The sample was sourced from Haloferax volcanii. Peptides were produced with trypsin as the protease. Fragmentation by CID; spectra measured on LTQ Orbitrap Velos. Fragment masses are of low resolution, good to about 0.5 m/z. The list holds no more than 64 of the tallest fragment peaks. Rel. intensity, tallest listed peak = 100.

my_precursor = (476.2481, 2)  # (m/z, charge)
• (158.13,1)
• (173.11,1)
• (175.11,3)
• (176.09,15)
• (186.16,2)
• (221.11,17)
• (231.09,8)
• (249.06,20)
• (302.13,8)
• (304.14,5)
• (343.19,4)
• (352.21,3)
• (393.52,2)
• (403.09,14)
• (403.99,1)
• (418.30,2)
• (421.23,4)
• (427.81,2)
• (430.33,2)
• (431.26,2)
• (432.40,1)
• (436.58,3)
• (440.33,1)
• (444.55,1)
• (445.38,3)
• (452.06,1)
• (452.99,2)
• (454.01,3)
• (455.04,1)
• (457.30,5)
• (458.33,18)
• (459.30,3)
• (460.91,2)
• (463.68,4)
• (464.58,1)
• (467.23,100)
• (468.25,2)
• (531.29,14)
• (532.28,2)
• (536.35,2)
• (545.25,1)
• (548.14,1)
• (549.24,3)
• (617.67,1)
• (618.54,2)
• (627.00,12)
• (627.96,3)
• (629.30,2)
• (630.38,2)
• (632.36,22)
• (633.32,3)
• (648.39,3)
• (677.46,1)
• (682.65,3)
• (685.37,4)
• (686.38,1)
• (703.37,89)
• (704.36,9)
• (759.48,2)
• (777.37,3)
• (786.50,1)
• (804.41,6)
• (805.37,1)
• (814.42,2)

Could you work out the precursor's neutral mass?
From (m/z − 1.00728) × 2 we get 950.482 Da.

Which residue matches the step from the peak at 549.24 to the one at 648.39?
Difference 99.15, in line with valine (V) (residue mass 99.07).

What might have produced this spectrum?
FTATQVER
Confidence: firm, 99%

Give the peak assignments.
467.23 -> precursor-H2O++ | 703.37 -> y6 | 632.36 -> y5 | 249.06 -> b2 | 221.11 -> a2 | 531.29 -> y4 | 403.09 -> y3 or b4-H2O | 704.36 -> y6 isotope | 302.13 -> b3-H2O | 231.09 -> b2-H2O | 804.41 -> y7 | 304.14 -> y2 | 421.23 -> b4 | 685.37 -> y6-H2O | 777.37 -> b7 | 175.11 -> y1 | 549.24 -> b5 | 352.21 -> y6++ | 648.39 -> b6 | 633.32 -> y5 isotope | 805.37 -> y7 isotope

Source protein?
Helix-turn-helix domain-containing protein (JK351_01560, A0A8T5BZC2), residues 98 to 105 (not unique: other genes encoding it, 1).

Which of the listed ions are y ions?
y1, y2, y4, y5, y6 and y7.